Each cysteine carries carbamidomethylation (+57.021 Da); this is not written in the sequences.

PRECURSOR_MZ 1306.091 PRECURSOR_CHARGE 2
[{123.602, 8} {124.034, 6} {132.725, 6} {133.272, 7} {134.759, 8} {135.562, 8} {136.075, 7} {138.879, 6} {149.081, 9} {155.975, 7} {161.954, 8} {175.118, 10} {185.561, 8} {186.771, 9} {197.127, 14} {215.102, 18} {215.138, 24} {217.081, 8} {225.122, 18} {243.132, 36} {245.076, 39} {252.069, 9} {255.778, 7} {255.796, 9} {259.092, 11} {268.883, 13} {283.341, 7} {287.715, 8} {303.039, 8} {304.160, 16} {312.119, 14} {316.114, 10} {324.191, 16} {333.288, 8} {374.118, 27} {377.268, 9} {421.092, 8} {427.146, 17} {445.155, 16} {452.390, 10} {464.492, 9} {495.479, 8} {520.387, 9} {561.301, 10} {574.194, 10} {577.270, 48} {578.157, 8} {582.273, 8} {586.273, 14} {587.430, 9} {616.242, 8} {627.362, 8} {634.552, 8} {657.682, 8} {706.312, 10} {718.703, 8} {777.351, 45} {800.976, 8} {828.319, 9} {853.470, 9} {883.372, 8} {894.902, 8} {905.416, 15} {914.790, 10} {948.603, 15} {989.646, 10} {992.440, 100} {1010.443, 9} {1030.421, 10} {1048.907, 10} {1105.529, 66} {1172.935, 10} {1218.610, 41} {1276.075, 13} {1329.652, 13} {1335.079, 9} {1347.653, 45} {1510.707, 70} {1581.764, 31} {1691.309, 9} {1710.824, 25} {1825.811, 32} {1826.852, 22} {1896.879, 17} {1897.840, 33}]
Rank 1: ELVDEEADEAYELLSQAESWQ(deam)R
Match confidence: very high, 99%
Modified residues: deamidation on Q21; Calculated monoisotopic mass: 2610.1609 Da; Matched intensity: 62%; Observed mass: 2610.167 Da; Order taken from the database: E1-L2, V3-E5, S19-W20
Identified fragments:
y8: 992.440
y12: 1510.707
y9: 1105.529
y4: 577.270
y6: 777.351
y11: 1347.653
y10: 1218.610
int. DE: 245.076
b2: 243.132
y15: 1825.811
y13: 1581.764
int. DEE: 374.118
y14: 1710.824
a2: 215.138
int. VD: 215.102
b2-H2O: 225.122
y16: 1896.879
b3-H2O: 324.191
int. DEEA: 445.155
y2: 304.160
y7: 905.416
b5: 586.273
y11-H2O: 1329.652
int. EE: 259.092
b9: 1030.421
y1: 175.118
y5: 706.312
int. EAD: 316.114
int. ES: 217.081
b8-H2O: 883.372
Imm-Y: 136.075

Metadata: Species: Homo sapiens. Digestion of the proteins employed trypsin. Peptide fragmentation: HCD.